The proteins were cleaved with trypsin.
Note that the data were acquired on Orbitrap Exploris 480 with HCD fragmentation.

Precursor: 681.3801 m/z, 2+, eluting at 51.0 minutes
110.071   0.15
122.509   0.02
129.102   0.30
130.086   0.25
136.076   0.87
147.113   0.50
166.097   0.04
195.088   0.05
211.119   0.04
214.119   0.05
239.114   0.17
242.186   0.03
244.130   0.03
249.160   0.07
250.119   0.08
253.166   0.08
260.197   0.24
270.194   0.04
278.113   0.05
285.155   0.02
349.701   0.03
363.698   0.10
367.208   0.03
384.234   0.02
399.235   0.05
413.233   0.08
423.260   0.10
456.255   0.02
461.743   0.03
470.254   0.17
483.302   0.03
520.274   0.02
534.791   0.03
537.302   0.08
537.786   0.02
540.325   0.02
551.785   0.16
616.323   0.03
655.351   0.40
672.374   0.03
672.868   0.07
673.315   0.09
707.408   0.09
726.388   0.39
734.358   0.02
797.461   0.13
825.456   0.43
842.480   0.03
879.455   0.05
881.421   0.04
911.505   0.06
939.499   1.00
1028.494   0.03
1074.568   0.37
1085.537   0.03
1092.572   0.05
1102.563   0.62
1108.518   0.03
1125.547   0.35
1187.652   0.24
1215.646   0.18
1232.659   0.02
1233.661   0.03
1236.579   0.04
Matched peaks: 147.113 (y(1) +K), 260.197 (y(2) +I), 423.260 (y(3) +Y), 537.302 (y(4) +N), 707.408 (y(6) +AV), 879.455 (y(8) +GD), 1092.572 (y(10) +NV), 270.194 (b(2) +IR), 384.234 (b(3) +N), 483.302 (b(4) +V), 540.325 (b(5) +G), 655.351 (b(6) +D), 726.388 (b(7) +A), 363.698 (b(7)++), 825.456 (b(8) +V), 413.233 (b(8)++), 939.499 (b(9) +N), 470.254 (b(9)++), 1102.563 (b(10) +Y), 551.785 (b(10)++), 1215.646 (b(11) +I), 129.102 (y(1)-H2O), 130.086 (y(1)-NH3), 242.186 (y(2)-H2O), 520.274 (y(4)-NH3), 537.786 (y(10)-H2O++), 616.323 (y(11)-NH3++), 253.166 (b(2)-NH3), 367.208 (b(3)-NH3), 461.743 (b(9)-NH3++), 1085.537 (b(10)-NH3), 797.461 (a(8)), 911.505 (a(9)), 1074.568 (a(10)), 1187.652 (a(11)), 672.374 (p-H2O++), 672.868 (p-NH3++), 214.119 (int. NV), 250.119 (int. NY-CO), 278.113 (int. NY), 285.155 (int. AVN), 136.076 (Imm-Y)
Call: IRNVGDAVNYIK [99%]
Chemical formula: C60H100N18O18
Precursor error: -0.5 ppm
Neutral mass: 1360.746 Da